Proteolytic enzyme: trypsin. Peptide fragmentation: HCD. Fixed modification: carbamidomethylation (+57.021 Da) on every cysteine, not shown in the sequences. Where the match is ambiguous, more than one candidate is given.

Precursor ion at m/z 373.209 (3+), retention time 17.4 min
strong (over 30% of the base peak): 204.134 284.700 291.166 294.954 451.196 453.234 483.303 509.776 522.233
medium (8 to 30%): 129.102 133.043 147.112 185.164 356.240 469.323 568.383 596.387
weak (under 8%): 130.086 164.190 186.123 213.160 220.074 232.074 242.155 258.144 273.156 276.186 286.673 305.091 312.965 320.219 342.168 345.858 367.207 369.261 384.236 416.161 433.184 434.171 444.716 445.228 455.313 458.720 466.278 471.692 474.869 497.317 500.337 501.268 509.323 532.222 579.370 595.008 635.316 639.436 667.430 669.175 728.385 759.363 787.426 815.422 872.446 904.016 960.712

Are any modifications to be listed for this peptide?
Modifications to report: none.

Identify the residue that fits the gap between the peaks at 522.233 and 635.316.
Gap 113.083: leucine or isoleucine (L/I), residue mass 113.084.

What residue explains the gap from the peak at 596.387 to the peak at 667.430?
Subtraction gives 71.043, which matches the residue mass of alanine (A) (71.037).

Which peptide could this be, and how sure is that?
VIRNIACSGK
Posterior probability: 99%

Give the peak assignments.
147.11: y1
204.13: y2
291.17: y3
451.20: y4
522.23: y5
635.32: y6
453.23: y8^2
509.78: y9^2
213.16: b2
369.26: b3
483.30: b4
242.16: b4^2
596.39: b5
667.43: b6
129.10: y1-H2O
130.09: y1-NH3
186.12: y2-H2O
273.16: y3-H2O
433.18: y4-H2O
434.17: y4-NH3
444.72: y8-NH3^2
501.27: y9-NH3^2
466.28: b4-NH3
185.16: a2
367.21: prec-H2O^3
232.07: internal AC
305.09: internal CSG
384.24: internal IRN
497.32: internal IRNI
133.04: imm(C(cam))

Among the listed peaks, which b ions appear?
b2, b3, b4, b5 and b6.

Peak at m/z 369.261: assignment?
m/z: 369.261 | Ion: b3 | Description: the first 3 residues (VIR), charge 1+